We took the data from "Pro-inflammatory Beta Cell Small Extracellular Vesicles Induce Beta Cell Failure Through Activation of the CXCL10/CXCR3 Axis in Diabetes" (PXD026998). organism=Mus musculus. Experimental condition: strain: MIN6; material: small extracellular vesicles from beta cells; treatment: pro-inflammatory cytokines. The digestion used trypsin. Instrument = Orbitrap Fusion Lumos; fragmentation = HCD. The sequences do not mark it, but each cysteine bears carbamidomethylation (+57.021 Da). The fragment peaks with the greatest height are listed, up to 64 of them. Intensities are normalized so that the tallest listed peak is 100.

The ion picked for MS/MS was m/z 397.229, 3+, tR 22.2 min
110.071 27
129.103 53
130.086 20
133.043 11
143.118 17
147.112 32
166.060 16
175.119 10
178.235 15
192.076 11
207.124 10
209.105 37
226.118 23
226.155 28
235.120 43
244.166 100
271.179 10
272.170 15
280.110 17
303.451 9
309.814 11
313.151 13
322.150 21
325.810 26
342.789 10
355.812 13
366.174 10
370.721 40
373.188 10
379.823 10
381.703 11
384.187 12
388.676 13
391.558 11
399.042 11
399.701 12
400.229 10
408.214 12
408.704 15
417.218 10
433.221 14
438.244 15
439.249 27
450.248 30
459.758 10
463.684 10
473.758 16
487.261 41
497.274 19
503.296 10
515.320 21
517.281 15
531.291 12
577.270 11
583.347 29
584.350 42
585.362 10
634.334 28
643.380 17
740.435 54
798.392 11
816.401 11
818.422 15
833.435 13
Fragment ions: {"Imm-H": 110.071, "y1-H2O": 129.103, "y1-NH3": 130.086, "y1": 147.112, "y2-H2O": 226.155, "y2": 244.166, "internal-PQS": 313.151, "internal-SPH": 322.150, "y7^2+": 370.721, "b7-NH3^2+": 373.188, "b7^2+": 381.703, "internal-PQSA": 384.187, "precursor-NH3^3+": 391.558, "b8-H2O^2+": 408.214, "b8-NH3^2+": 408.704, "b8^2+": 417.218, "b4-NH3": 433.221, "y8^2+": 439.249, "b4": 450.248, "b9^2+": 473.758, "internal-PQSAL": 497.274, "y5": 515.320, "y10^2+": 531.291, "y6": 643.380, "y7": 740.435, "b8-NH3": 816.401, "b8": 833.435}
Likeliest peptide: KSPHPQSALPK, probability 99%
Molecular formula: C53H88N16O15
Calculated mass: 1188.6615 Da
Matched intensity: 51%
Bonds covered: 9 of 10
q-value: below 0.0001
Protein match: Myb-binding protein 1A (Mybbp1a, Q7TPV4)
Taxon: Mus musculus
Order taken from the database: S2-P3